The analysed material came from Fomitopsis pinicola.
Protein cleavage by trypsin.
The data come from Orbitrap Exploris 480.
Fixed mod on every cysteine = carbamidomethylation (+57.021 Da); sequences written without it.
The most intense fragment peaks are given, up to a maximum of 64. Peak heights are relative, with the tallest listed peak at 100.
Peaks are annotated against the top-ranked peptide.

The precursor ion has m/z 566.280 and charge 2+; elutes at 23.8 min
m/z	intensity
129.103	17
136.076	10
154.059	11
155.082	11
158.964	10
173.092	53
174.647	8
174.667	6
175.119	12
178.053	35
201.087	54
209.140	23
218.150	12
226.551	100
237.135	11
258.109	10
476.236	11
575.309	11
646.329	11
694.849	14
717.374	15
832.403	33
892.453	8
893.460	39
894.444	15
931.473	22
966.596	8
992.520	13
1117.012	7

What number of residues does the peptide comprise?
It contains 11 residues.

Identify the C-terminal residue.
K (lysine).

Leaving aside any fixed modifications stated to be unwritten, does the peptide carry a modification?
No reportable modification.

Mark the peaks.
129.103 [y_1-H2O], 173.092 [a_2], 201.087 [b_2], 218.150 [y_2], 258.109 [int. DAA], 476.236 [y_4], 575.309 [y_5], 717.374 [y_7], 832.403 [y_8], 931.473 [y_9]

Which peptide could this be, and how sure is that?
AEVDAAVEEAK (very high, 99%)

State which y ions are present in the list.
y2, y4, y5, y7, y8 and y9.